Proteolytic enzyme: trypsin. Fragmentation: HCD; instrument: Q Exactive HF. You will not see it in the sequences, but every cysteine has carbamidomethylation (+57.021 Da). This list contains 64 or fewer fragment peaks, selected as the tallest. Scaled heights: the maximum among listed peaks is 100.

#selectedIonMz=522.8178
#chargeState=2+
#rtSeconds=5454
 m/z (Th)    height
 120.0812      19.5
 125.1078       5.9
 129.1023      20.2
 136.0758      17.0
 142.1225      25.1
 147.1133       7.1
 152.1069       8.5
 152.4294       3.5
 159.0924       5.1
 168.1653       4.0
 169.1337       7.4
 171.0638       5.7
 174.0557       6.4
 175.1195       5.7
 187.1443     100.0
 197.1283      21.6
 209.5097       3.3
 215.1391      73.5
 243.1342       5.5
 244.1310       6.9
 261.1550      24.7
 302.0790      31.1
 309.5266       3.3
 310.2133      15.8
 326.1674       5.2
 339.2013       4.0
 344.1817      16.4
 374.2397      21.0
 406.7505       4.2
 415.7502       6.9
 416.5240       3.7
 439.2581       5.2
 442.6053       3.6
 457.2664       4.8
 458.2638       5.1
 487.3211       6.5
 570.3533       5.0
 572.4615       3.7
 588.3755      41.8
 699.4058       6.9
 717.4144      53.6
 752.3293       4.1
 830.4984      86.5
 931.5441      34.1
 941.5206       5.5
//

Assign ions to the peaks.
ion	m/z
y1-H2O	129.1023
y1	147.1133
a2	187.1443
b2-H2O	197.1283
b2	215.1391
internal-LE	243.1342
y2-NH3	244.1310
y2	261.1550
b3-H2O	310.2133
internal-TLE	344.1817
y3	374.2397
y7-H2O++	406.7505
y7++	415.7502
b4-H2O	439.2581
b4	457.2664
y4	487.3211
y5-H2O	570.3533
y5	588.3755
y6-H2O	699.4058
y6	717.4144
y7	830.4984
y8	931.5441

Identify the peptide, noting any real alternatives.
#1 LTLETLLNK, 99%

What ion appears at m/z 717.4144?
mz=717.4144; ion=y6; description=the last 6 residues (ETLLNK), charge 1+